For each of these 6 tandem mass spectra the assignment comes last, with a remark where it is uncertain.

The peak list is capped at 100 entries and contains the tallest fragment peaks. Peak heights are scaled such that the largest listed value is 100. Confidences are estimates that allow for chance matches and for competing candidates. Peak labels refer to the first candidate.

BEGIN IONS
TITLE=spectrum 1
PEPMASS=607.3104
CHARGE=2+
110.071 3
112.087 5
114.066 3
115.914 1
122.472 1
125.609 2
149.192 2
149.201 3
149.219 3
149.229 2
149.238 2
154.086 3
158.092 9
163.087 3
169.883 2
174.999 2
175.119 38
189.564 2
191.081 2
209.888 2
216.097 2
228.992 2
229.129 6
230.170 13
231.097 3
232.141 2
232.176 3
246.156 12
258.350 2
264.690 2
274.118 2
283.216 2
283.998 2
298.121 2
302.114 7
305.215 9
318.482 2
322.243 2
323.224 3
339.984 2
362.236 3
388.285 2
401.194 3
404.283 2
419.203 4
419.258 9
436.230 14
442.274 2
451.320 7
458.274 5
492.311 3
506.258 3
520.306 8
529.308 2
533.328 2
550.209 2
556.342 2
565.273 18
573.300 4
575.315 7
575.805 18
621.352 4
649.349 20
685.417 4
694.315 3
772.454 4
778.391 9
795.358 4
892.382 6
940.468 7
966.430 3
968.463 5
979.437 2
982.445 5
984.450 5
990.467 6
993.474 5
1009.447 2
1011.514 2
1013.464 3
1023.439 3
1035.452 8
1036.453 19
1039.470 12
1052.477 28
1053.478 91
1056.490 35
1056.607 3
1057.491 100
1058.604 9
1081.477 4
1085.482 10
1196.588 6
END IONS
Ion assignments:
175.119,y1
246.156,y2
436.230,y3
565.273,y4
694.315,y5
795.358,y6
419.258,b1
520.306,b2
649.349,b3
778.391,b4
968.463,b5
158.092,y1-NH3
229.129,y2-NH3
419.203,y3-NH3
492.311,a2
621.352,a3
940.468,a5
112.087,R-NH3 immonium
305.215,tag ion
Candidate: [+304.2071]-NTEEW[+3.9949]AR (prob. 0.90)
Mods: a TMTpro tag on the N-terminus and oxidation to kynurenine on W5

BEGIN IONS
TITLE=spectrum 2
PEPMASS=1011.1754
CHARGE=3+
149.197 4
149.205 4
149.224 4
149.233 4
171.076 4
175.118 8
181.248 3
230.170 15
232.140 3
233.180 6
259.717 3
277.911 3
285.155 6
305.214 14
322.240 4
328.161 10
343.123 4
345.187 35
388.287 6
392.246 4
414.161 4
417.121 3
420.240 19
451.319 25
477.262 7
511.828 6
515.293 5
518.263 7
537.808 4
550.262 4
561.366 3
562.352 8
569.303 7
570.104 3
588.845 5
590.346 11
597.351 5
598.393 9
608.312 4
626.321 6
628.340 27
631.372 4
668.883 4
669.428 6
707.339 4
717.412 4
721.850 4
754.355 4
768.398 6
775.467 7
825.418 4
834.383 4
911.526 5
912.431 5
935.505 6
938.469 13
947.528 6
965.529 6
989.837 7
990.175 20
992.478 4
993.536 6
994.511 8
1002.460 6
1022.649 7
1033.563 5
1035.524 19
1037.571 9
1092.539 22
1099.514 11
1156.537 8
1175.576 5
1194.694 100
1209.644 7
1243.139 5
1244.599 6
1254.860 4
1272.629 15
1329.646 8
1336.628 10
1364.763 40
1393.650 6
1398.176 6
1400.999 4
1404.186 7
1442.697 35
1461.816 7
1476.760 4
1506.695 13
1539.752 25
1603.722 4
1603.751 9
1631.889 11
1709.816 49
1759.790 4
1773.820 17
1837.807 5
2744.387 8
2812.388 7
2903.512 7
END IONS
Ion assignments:
175.118,y1
232.140,y2
345.187,y3
515.293,y5
628.340,y6
1002.460,y10
1099.514,y11
550.262,y11++
1156.537,y12
834.383,y17++
1837.807,y19
420.240,b1
477.262,b2
590.346,b3
1022.649,b4
511.828,b4++
1194.694,b6
1364.763,b8
1461.816,b9
1631.889,b11
328.161,y3-NH3
768.398,y8-CH4SO
825.418,y9-CH4SO
938.469,y10-CH4SO
1035.524,y11-CH4SO
518.263,y11-CH4SO++
1092.539,y12-CH4SO
1336.628,y14-CH4SO
1393.650,y15-CH4SO
1506.695,y16-CH4SO
1603.751,y17-CH4SO
1773.820,y19-CH4SO
588.845,b6-H2O++
392.246,a1
562.352,a3
989.837,parent-CH4SO+++
343.123,int GDP[+15.9949]G
305.214,tag ion
990.175,parent-CH4SO+++ isotope
Candidate: [+304.2071]-DGIK[+304.2071]GDP[+15.9949]GPP[+15.9949]GPM[+15.9949]GPP[+15.9949]GGM[+15.9949]P[+15.9949]GLP[+15.9949]GR (prob. 0.60); [+304.2071]-DGIK[+304.2071]GDP[+15.9949]GPP[+15.9949]GP[+15.9949]MGPP[+15.9949]GGM[+15.9949]P[+15.9949]GLP[+15.9949]GR (prob. 0.10); something unlisted (prob. 0.30)
The site of the modification is ambiguous.

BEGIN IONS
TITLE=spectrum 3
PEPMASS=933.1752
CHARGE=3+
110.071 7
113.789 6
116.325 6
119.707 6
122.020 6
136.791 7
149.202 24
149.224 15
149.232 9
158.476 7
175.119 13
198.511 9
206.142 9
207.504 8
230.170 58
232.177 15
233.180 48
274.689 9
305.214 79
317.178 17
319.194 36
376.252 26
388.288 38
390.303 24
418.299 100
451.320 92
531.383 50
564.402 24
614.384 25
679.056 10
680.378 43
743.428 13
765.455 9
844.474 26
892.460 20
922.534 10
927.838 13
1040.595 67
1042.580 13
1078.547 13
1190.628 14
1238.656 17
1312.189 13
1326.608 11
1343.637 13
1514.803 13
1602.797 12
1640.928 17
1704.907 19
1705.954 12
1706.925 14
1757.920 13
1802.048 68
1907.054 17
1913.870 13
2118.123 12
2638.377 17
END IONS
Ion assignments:
451.320,y1
614.384,y2
743.428,y3
844.474,y4
1040.595,y6
2118.123,y12
418.299,b1
531.383,b2
680.378,b3
892.460,b5
1757.920,b9
390.303,a1
1078.547,int PDNTW[+31.9898]K[+304.2071]
305.214,tag ion
Candidate: [+304.2071]-LLC[+45.9877]PDNTW[+31.9898]K[+304.2071]PVTEYK[+304.2071] (prob. 0.40); something unlisted (prob. 0.60)

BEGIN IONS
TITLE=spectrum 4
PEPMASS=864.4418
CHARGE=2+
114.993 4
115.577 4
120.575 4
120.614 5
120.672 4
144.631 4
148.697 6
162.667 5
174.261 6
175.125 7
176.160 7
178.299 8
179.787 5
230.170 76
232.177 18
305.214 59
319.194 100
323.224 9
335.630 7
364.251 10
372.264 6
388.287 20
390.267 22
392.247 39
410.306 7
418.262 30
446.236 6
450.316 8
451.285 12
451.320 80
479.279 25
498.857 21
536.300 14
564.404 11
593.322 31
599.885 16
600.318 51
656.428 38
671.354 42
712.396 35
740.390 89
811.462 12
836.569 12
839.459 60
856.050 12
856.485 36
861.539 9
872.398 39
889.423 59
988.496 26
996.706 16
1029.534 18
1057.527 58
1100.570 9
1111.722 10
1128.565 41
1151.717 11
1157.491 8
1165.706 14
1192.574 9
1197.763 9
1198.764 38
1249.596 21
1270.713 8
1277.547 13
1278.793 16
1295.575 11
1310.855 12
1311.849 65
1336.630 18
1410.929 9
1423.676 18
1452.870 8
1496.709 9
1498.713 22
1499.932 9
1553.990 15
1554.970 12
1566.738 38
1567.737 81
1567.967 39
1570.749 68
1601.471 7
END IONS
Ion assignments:
451.320,y1
600.318,y2
671.354,y3
889.423,y4
988.496,y5
1192.574,y7
1249.596,y8
1336.630,y9
392.247,b1
479.279,b2
536.300,b3
593.322,b4
740.390,b5
839.459,b6
1057.527,b7
1128.565,b8
872.398,y4-NH3
364.251,a1
451.285,a2
712.396,a5
811.462,a6
1029.534,a7
1100.570,a8
305.214,tag ion
Candidate: [+304.2071]-SSGGFVW[+31.9898]AC[+45.9877]K[+304.2071] (prob. 0.40); something unlisted (prob. 0.60)

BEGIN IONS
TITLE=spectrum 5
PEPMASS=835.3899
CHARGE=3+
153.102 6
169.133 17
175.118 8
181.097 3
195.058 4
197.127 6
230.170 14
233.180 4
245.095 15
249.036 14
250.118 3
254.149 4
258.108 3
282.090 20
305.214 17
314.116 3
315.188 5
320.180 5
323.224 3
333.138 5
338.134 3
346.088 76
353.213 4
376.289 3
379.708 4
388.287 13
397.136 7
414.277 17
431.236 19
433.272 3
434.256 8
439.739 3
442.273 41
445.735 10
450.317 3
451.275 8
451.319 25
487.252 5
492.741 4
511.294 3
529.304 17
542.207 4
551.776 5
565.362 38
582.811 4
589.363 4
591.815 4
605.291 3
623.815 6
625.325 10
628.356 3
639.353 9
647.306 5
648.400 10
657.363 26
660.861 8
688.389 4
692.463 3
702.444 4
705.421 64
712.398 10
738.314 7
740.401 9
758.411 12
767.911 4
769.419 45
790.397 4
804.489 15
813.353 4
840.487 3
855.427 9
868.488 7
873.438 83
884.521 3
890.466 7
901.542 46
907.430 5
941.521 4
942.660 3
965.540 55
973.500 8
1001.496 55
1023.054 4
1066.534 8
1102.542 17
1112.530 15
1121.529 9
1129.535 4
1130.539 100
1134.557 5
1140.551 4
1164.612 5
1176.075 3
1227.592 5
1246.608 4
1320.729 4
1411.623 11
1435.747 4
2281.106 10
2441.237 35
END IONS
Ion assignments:
451.319,y1
565.362,y2
712.398,y3
769.419,y4
868.488,y5
965.540,y6
442.273,b1
529.304,b2
657.363,b3
758.411,b4
379.708,b4++
873.438,b5
1001.496,b6
1130.539,b7
648.400,y3-CH4SO
705.421,y4-CH4SO
804.489,y5-CH4SO
901.542,y6-CH4SO
511.294,b2-H2O
639.353,b3-H2O
320.180,b3-H2O++
740.401,b4-H2O
855.427,b5-H2O
492.741,b6-NH3++
1112.530,b7-H2O
414.277,a1
973.500,a6
1102.542,a7
169.133,int PV-CO
197.127,int PV
254.149,int PVG
258.108,int QE
305.214,tag ion
Candidate: [+304.2071]-HSQTDQEP[+15.9949]M[+15.9949]C[+45.9877]PVGM[+15.9949]NK[+304.2071] (prob. 0.40); something unlisted (prob. 0.60)

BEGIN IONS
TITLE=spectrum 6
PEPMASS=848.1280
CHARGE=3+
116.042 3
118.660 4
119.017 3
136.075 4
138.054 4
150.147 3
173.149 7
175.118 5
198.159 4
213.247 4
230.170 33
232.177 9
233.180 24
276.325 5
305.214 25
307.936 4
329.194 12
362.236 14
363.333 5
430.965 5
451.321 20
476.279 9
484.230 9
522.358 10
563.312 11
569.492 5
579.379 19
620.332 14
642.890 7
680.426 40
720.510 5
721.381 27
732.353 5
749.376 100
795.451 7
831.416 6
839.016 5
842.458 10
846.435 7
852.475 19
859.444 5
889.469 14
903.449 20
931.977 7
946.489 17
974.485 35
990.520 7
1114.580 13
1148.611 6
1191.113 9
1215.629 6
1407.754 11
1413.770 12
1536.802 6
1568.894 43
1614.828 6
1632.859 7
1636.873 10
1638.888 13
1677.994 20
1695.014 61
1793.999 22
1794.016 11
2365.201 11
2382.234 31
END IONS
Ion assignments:
451.321,y1
522.358,y2
579.379,y3
680.426,y4
795.451,y5
852.475,y6
642.890,y7++
1568.894,y10
1793.999,y13
362.236,b1
476.279,b2
563.312,b3
620.332,b4
749.376,b5
846.435,b6
903.449,b7
974.485,b8
931.977,b14++
732.353,b5-NH3
721.381,a5
946.489,a8
842.458,parent-NH3+++
889.469,int P[+15.9949]GNK[+304.2071]GD
305.214,tag ion
Candidate: [+304.2071]-GNSGEPGAP[+15.9949]GNK[+304.2071]GDTGAK[+304.2071] (prob. 0.70); something unlisted (prob. 0.30)

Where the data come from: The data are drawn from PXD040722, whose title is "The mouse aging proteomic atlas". The sample was sourced from Mus musculus. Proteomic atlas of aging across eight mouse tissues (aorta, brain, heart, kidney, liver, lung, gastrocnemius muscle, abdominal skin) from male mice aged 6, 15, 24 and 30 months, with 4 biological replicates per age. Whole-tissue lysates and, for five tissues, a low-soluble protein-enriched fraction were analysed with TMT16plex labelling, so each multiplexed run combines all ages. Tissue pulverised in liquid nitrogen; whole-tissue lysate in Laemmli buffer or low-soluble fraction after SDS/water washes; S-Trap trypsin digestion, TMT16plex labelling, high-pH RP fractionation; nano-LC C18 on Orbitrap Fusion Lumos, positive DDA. Proteolytic enzyme: trypsin. MS used: Orbitrap Fusion Lumos.